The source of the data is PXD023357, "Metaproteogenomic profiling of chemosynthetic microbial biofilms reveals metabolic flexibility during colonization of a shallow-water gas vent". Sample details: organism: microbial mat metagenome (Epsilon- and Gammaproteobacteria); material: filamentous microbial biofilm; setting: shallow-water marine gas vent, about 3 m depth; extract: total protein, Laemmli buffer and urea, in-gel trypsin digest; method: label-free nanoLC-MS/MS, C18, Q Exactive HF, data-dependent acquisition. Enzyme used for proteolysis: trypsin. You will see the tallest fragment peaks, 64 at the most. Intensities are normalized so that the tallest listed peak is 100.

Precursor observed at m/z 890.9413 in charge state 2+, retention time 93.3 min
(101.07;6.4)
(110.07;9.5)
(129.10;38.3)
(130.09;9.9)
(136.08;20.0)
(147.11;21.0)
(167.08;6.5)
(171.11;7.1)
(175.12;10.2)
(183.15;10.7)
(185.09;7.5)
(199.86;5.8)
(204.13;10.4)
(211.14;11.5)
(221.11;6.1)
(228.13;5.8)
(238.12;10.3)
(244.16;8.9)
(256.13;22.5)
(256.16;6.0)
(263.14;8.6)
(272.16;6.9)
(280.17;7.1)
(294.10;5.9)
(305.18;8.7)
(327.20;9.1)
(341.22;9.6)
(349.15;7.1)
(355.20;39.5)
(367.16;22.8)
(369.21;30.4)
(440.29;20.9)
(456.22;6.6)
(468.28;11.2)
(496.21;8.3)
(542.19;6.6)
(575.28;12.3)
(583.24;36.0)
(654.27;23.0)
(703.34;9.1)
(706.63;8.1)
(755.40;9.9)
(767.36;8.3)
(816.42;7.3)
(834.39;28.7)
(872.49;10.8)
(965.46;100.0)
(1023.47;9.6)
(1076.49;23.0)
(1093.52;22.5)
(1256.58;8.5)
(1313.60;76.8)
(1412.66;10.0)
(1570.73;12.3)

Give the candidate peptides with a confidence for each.
IPSAVGYQPTLASEM[Dioxidation]GK (confidence 90%)

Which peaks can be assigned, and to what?
147.11 → y1
204.13 → y2
367.16 → y3
496.21 → y4
583.24 → y5
654.27 → y6
767.36 → y7
965.46 → y9
1093.52 → y10
1256.58 → y11
1313.60 → y12
1412.66 → y13
1570.73 → y15
834.39 → y16^2
211.14 → b2
369.21 → b4
468.28 → b5
816.42 → b8
129.10 → y1-H2O
130.09 → y1-NH3
349.15 → y3-H2O
1076.49 → y10-NH3
280.17 → b3-H2O
183.15 → a2
341.22 → a4
440.29 → a5
167.08 → int(PS-H2O)
171.11 → int(AV)
185.09 → int(PS)
228.13 → int(AVG)
238.12 → int(PSA-H2O)
256.13 → int(PSA)
272.16 → int(LAS)
355.20 → int(PSAV)
575.28 → int(PSAVGY)
101.07 → immonium Q
136.08 → immonium Y